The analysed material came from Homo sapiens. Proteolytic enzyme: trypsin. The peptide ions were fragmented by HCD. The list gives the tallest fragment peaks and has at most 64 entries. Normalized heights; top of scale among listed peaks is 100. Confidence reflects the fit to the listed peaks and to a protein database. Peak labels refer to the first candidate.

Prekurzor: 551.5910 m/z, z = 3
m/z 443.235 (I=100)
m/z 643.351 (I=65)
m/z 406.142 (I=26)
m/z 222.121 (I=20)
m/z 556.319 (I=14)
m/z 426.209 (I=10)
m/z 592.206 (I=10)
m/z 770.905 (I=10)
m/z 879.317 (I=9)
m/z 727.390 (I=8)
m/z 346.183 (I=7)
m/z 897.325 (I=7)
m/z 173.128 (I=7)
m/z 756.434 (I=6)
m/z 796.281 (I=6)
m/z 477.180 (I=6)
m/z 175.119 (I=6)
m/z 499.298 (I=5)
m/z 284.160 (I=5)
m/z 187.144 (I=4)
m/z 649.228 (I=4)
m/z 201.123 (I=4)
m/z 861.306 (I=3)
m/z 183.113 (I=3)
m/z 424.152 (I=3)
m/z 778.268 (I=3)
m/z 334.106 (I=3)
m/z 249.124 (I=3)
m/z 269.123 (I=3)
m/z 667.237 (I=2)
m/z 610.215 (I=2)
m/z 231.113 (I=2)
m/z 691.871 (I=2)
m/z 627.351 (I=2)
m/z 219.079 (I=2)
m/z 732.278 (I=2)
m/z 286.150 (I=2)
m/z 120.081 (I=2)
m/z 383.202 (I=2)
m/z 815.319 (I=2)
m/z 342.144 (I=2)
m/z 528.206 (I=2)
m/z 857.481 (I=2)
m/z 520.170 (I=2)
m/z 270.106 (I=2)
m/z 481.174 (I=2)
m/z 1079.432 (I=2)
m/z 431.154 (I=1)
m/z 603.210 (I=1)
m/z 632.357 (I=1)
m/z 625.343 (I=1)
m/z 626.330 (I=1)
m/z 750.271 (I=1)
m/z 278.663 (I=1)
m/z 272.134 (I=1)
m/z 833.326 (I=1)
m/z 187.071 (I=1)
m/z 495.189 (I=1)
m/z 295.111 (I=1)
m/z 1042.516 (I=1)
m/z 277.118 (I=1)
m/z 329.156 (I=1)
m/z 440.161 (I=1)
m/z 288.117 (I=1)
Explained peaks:
- y1, 175.119
- y3, 346.183
- y4, 443.235
- y4(2+), 222.121
- y5, 556.319
- y5(2+), 278.663
- y6, 643.351
- y7, 756.434
- y8, 857.481
- b2, 277.118
- b3, 424.152
- b4, 495.189
- b5, 610.215
- b6, 667.237
- b7, 796.281
- b8, 897.325
- y2-NH3, 272.134
- y3-NH3, 329.156
- y4-NH3, 426.209
- y6-H2O, 625.343
- y6-NH3, 626.330
- b3-H2O, 406.142
- b4-H2O, 477.180
- b5-H2O, 592.206
- b6-H2O, 649.228
- b7-CH4SO, 732.278
- b7-H2O, 778.268
- b8-CH4SO, 833.326
- b8-H2O, 879.317
- b10-H2O, 1079.432
- a2, 249.124
- IS-CO internal, 173.128
- IS-H2O internal, 183.113
- AD internal, 187.071
- IS internal, 201.123
- M(+15.99)A internal, 219.079
- PGN internal, 269.123
- GET-H2O internal, 270.106
- GET internal, 288.117
- FM(+15.99) internal, 295.111
- M(+15.99)AD internal, 334.106
- FM(+15.99)AD internal, 481.174
- imm F, 120.081
First choice: EFM(+15.99)ADGETISLPGNR [99%]
Calculated mass: 1651.7512 Da
Bond coverage: 12 of 14
Source protein: Arf-GAP with dual PH domain-containing protein 2 (ADAP2, Q9NPF8)
Residues: 121-135
Organism: Homo sapiens
Observed mass: 1651.751 Da